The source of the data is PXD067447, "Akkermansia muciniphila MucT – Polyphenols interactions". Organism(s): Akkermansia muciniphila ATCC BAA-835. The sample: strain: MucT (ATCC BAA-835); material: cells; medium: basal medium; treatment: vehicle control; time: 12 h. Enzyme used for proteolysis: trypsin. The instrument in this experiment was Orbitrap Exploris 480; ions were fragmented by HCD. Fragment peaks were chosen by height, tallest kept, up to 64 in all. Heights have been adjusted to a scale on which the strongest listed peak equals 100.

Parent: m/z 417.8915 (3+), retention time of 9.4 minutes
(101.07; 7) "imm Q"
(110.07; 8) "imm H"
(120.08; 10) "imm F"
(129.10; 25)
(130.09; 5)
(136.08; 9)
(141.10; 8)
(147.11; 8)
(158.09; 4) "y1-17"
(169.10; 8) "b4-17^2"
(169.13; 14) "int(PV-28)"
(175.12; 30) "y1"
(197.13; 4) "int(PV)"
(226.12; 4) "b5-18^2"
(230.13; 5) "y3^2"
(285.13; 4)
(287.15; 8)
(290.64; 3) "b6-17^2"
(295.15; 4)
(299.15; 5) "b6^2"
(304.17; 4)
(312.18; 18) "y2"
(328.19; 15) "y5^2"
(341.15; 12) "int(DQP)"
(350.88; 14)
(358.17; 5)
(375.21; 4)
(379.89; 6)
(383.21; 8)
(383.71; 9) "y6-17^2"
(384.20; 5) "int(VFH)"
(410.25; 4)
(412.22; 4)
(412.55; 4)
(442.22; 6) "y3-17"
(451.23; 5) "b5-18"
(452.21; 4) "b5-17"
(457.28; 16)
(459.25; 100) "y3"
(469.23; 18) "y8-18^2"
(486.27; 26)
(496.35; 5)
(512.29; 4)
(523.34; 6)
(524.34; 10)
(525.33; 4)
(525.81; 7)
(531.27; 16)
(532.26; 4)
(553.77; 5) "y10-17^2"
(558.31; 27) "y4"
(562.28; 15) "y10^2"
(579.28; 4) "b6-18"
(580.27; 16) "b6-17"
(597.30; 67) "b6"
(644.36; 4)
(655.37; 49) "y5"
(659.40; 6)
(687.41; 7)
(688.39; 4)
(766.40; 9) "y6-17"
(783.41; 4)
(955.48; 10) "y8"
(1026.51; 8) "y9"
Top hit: KPAGDQPVFHR
Match probability: 99%
Runners-up: none in contention
Error: +0.5 ppm
Explained intensity: 67%
Bond coverage: 8 of 10
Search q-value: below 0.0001
Order taken from the database: G4-Q6